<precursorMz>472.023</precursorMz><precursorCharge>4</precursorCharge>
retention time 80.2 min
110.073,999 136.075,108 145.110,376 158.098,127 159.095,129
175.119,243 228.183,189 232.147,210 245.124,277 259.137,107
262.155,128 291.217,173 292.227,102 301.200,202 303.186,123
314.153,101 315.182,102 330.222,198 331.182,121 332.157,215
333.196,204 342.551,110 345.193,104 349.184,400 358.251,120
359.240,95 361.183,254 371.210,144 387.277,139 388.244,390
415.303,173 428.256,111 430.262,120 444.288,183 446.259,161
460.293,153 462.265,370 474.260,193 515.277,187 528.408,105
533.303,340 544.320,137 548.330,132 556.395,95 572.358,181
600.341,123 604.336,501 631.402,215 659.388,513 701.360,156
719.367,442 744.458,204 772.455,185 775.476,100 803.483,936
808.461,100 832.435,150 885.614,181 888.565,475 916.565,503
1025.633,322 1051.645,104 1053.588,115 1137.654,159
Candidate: (itraq4)-SEIGK(itraq4)LHLDAALSSR - 0.99
Modifications: an iTRAQ 4-plex tag on the N-terminus and an iTRAQ 4-plex tag on K5
Labelled peaks:
175.119,y1
262.155,y2
349.184,y3
462.265,y4
533.303,y5
604.336,y6
719.367,y7
361.183,b2
474.260,b3
803.483,b5
916.565,b6
245.124,y2-NH3
332.157,y3-NH3
701.360,y7-H2O
330.222,int GK(itraq4)
556.395,int IGK(itraq4)L
110.073,immonium H
145.110,whole tag

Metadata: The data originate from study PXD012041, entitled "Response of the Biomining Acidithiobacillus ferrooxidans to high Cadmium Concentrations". Source organism: Acidithiobacillus ferrooxidans ATCC 53993. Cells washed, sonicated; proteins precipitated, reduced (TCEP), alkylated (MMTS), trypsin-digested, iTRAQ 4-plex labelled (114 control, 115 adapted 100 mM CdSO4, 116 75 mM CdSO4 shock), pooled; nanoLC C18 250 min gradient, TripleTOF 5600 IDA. Digestion of the proteins employed trypsin. The instrument in this experiment was TripleTOF 5600.